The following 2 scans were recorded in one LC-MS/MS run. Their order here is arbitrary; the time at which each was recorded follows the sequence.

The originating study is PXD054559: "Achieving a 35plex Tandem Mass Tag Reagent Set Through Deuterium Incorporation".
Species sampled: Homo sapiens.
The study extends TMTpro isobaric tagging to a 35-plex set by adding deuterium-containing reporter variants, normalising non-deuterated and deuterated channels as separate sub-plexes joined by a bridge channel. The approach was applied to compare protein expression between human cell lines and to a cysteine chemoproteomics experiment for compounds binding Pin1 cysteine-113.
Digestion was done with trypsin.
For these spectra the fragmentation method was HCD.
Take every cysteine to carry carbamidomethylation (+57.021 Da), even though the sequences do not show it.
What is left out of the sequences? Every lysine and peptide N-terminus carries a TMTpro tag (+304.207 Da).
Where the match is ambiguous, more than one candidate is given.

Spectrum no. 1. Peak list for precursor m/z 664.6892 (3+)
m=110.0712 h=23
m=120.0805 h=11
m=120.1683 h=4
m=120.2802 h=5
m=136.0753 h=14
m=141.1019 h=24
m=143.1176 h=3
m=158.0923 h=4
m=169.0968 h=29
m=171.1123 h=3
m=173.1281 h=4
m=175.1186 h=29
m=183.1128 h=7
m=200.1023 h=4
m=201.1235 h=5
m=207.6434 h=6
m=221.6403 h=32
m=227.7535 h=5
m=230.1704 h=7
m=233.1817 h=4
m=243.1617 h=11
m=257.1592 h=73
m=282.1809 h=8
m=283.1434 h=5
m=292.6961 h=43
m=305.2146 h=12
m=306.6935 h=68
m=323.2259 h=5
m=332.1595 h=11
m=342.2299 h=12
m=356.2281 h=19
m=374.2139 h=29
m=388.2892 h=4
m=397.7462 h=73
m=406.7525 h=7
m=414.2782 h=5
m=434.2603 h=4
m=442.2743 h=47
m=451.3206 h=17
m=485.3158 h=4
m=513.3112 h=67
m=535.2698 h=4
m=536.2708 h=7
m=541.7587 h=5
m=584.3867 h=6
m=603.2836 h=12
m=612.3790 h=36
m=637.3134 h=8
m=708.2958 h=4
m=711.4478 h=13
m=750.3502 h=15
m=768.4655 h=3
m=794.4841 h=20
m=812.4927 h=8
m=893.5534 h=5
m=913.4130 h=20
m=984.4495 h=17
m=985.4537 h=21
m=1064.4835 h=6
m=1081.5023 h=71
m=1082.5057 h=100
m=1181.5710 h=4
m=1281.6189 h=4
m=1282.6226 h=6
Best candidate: HAVVTVPAYFNDAQR
Estimated probability: 0.99
Marked peaks: 110.07 is imm H, 120.08 is imm F, 136.08 is imm Y, 141.10 is int(PA-28), 143.12 is int(AV-28), 158.09 is y1-17, 169.10 is int(PA), 171.11 is int(AV), 173.13 is int(VT-28), 175.12 is y1, 183.11 is int(VT-18), 200.10 is int(AQ), 201.12 is int(VT), 221.64 is b1^2+, 257.16 is b2^2+, 305.21 is cleaved tag, 306.69 is b3^2+, 332.16 is int(PAY), 356.23 is b4^2+, 374.21 is y3, 397.75 is b5-18^2+, 406.75 is b5^2+, 414.28 is a1, 442.27 is b1, 485.32 is a2, 513.31 is b2, 584.39 is a3, 603.28 is y5, 612.38 is b3, 708.30 is int(PAYFND), 711.45 is b4, 750.35 is y6, 794.48 is b5-18, 812.49 is b5, 893.55 is b6-18, 913.41 is y7, 984.45 is y8, 985.45 is y8 M+1, 1064.48 is y9-17, 1081.50 is y9, 1281.62 is y11
RT (min): 45.7

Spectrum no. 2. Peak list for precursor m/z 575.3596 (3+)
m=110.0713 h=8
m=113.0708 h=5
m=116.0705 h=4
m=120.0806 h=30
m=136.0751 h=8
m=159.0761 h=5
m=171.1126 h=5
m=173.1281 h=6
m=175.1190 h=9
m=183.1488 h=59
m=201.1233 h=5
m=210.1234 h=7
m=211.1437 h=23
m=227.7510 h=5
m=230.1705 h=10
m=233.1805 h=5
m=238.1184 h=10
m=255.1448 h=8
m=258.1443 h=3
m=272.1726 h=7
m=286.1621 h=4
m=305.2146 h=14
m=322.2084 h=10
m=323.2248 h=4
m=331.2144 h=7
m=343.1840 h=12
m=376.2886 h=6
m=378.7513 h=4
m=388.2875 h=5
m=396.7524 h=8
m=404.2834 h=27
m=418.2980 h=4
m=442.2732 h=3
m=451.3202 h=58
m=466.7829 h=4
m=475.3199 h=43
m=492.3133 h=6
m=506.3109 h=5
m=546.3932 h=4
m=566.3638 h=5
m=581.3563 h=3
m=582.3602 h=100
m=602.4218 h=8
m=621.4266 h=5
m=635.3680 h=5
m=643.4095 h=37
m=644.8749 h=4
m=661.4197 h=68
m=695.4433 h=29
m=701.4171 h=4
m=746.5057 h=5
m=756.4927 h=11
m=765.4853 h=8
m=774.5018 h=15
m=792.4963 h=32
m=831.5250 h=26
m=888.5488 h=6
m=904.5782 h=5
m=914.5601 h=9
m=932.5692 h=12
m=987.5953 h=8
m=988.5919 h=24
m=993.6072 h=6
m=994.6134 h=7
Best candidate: VAVSLGTPIMK
Estimated probability: 0.99
Marked peaks: 159.08 is int(GT), 171.11 is int(AV), 173.13 is int(SL-28), 183.15 is int(PI-28), 201.12 is int(SL), 211.14 is int(PI), 258.14 is int(AVS), 305.21 is cleaved tag, 376.29 is a1, 396.75 is y4^2+, 404.28 is b1, 451.32 is y1, 466.78 is y6-18^2+, 475.32 is b2, 546.39 is a3, 582.36 is y2, 643.41 is b4-18, 661.42 is b4, 695.44 is y3, 746.51 is a5, 756.49 is b5-18, 774.50 is b5, 792.50 is y4, 831.53 is b6, 904.58 is a7, 914.56 is b7-18, 932.57 is b7
RT (min): 72.9